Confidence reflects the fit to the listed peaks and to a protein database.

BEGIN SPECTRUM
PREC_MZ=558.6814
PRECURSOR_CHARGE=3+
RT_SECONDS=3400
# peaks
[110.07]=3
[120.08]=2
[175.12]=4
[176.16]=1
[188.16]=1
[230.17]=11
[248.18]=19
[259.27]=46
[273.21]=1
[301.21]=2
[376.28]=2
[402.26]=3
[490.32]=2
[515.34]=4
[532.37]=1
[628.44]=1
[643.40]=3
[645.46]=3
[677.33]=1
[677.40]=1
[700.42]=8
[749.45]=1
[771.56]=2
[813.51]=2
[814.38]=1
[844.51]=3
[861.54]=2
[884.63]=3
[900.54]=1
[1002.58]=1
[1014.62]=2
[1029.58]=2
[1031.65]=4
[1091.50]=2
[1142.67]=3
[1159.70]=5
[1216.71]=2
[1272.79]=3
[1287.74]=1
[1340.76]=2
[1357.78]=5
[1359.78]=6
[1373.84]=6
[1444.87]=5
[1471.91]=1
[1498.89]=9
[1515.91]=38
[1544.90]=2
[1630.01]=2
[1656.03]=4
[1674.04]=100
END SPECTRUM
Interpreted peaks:
ion	m/z
y1	175.12
whole tag	230.17
a1	273.21
b1	301.21
b2	402.26
b3	515.34
y3-NH3	628.44
b4	643.40
y3	645.46
b5	700.42
b6	813.51
y5-NH3	844.51
y5	861.54
b7	900.54
y7-NH3	1014.62
b8	1029.58
y7	1031.65
b9	1142.67
y8	1159.70
y9	1272.79
y10	1373.84
parent	1674.04
Peptide: [+229.1629]-ATLQGLSELK[+229.1629]R
How sure: high
Mods: a TMT 6/10/11-plex tag on the N-terminus and a TMT 6/10/11-plex tag on K10
Molecular formula: C68[13C]8H134N18[15N]2O21
Calculated monoisotopic mass: 1673.0241 Da
Precursor error: -1.1 ppm
Matched intensity: 51%
Cleavages seen: 10 of 10
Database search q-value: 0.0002
Protein match: Small ribosomal subunit protein uS5 (rpsE, P21467)

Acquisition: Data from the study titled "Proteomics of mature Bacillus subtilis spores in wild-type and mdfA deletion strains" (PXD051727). Organism: Bacillus subtilis PY79. Recorded for this sample: strain: PY79; material: mature spores; extract: high pH reversed-phase peptide fraction; fraction: 8. enzyme=trypsin. Acquired on Orbitrap Fusion.